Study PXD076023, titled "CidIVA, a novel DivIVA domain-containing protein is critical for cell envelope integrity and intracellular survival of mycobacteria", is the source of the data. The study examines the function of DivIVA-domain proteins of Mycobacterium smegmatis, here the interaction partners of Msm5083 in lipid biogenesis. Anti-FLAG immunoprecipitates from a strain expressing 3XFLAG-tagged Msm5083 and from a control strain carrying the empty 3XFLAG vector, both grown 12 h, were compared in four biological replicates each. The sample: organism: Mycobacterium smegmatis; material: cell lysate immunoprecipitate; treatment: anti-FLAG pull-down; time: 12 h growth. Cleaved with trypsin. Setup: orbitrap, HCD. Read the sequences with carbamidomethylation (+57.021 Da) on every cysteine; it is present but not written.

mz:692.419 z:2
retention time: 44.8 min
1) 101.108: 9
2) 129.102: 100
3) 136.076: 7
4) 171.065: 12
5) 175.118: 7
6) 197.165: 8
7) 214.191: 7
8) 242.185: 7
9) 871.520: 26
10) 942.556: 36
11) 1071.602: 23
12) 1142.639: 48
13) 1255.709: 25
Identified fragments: 175.118 (y1) | 871.520 (y9) | 942.556 (y10) | 1071.602 (y11) | 1142.639 (y12) | 1255.709 (y13) | 242.185 (b2) | 101.108 (a1) | 214.191 (a2)
Candidate: KIAEAGGTVVLVAR
How sure: 90%
Mods: none
Elemental formula: C61H110N18O18
Intensity explained: 60%
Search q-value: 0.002
Observed mass: 1382.823 Da
Residues whose order the peaks leave open: G6-A13